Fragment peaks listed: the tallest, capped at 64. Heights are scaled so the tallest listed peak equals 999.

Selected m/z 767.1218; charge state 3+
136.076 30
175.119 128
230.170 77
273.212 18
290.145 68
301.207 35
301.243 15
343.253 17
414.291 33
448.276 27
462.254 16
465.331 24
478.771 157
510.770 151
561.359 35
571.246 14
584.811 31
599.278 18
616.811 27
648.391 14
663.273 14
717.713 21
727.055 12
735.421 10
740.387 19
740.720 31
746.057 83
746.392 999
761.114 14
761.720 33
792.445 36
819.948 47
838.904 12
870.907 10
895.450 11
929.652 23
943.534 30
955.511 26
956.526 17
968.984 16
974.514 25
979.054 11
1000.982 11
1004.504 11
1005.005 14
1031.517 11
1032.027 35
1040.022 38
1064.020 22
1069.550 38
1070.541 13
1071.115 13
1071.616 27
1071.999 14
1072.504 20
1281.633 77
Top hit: (tmt)-LAPEETAAEQTPVK(tmt)K(tmt) (confidence 60%) or none of these (confidence 40%)
Precursor neutral mass: 2298.344 Da
Marked peaks: {"230.170": "intact tag", "343.253": "b1", "414.291": "b2", "465.331": "y4 2+", "761.114": "precursor-H2O 3+", "929.652": "y4", "943.534": "y13 2+", "979.054": "y14 2+"}
Looks chimeric with: (tmt)-AFISSGYNPDK(tmt)PM(ox)EDR, 3+, precursor 767.72. Ions: y1 175.119, y2 290.145, b2 448.276, b3 561.359, b4 648.391, y5 663.273, b5 735.421, b6 792.445, b7 955.511, b8 1069.550, b10 1281.633

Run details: The sample originates from Oceanidesulfovibrio marinus. The sample: run type: fraction series; strain: CS1; material: cells. The peptides come from proteins digested with trypsin. Instrument: Q Exactive Plus; fragmentation: HCD.